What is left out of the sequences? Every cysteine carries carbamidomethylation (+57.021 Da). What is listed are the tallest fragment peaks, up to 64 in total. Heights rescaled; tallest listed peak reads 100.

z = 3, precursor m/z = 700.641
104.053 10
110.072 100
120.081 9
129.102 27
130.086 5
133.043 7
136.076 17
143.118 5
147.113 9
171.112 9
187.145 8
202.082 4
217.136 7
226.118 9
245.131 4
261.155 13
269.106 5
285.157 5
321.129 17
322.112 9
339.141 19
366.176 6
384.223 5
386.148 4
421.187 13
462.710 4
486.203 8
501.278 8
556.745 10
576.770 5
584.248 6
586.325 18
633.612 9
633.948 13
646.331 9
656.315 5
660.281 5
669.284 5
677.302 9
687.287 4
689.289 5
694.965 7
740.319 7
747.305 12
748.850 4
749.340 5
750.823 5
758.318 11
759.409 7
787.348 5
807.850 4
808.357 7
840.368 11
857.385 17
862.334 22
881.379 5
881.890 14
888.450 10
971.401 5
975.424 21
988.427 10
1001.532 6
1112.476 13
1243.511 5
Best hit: SNHFNSAVMHLDYYCNK
P(correct): 0.99
Theoretical neutral mass: 2098.8989 Da
Intensity explained: 77%
Bond coverage: 15 of 16
Protein match: Probable RNA-binding protein 46 (RBM46, Q8TBY0)
Residues: 388-404
Taxon: Homo sapiens
Observed mass: 2098.901 Da
Residues whose order the peaks leave open: S1-N2
Matched peaks:
mz,ion
147.113,y1
261.155,y2
421.187,y3
584.248,y4
747.305,y5
862.334,y6
975.424,y7
1112.476,y8
556.745,y8++
1243.511,y9
750.823,y12++
807.850,y13++
881.379,y14++
633.612,y15+++
202.082,b2
339.141,b3
486.203,b4
687.287,b6
758.318,b7
857.385,b8
988.427,b9
677.302,b12++
840.368,b14++
129.102,y1-H2O
130.086,y1-NH3
321.129,b3-H2O
322.112,b3-NH3
669.284,b6-H2O
740.319,b7-H2O
971.401,b9-NH3
694.965,p-NH3+++
143.118,int AV-CO
171.112,int AV
269.106,int MH
366.176,int HLD
104.053,imm M
110.072,imm H
120.081,imm F
133.043,imm C(cam)
136.076,imm Y
633.948,y15+++ isotope
808.357,y13++ isotope

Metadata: Organism of origin: Homo sapiens. Conditions of this sample: material: cultured cells; method: SILAC triplex (light, medium, heavy), Q Exactive HCD DDA; mixed cell types: embryonic stem cells, embryonic stem cell-derived MSC, bone marrow-derived MSC; extract: chromatin-bound protein fraction; fraction: 8. Protease used: trypsin. MS2 fragmentation method: HCD.